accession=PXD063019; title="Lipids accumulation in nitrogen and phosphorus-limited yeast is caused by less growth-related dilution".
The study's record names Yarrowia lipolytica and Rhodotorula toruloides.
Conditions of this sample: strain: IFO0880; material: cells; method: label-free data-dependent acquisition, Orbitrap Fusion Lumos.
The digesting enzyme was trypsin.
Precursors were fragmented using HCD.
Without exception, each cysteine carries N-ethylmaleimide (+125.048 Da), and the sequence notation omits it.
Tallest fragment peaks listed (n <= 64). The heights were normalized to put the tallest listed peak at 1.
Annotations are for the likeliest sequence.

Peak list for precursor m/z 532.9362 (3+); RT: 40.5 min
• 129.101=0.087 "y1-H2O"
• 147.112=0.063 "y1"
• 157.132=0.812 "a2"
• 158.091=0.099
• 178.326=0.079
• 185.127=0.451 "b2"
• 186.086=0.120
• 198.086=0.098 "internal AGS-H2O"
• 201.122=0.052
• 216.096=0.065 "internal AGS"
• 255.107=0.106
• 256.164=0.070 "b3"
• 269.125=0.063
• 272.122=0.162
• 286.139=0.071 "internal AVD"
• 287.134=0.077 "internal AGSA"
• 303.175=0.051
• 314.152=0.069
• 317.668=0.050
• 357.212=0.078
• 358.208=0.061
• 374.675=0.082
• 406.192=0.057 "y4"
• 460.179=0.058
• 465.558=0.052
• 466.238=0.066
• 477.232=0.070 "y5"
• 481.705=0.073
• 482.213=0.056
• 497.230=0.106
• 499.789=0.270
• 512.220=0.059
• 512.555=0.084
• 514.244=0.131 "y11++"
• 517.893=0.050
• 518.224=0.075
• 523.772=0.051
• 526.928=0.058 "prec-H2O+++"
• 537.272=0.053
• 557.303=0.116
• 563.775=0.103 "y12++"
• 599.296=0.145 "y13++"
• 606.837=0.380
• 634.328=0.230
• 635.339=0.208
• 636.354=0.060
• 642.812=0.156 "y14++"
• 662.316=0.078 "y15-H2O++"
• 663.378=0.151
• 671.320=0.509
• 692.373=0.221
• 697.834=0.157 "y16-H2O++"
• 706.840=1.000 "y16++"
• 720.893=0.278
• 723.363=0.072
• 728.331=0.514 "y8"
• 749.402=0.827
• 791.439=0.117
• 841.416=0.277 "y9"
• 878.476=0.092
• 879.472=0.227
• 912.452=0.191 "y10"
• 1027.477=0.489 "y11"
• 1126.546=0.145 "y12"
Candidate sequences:
  ALAGSAVDALGGHAGSDK - high
Molecular formula: C66H109N21O25
Mass error: -2.2 ppm
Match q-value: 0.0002
Protein match: Dopey, N-terminal-domain containing protein (FGENESH: predicted gene_2.245, A0A0K3C9K5)
Species: Rhodotorula toruloides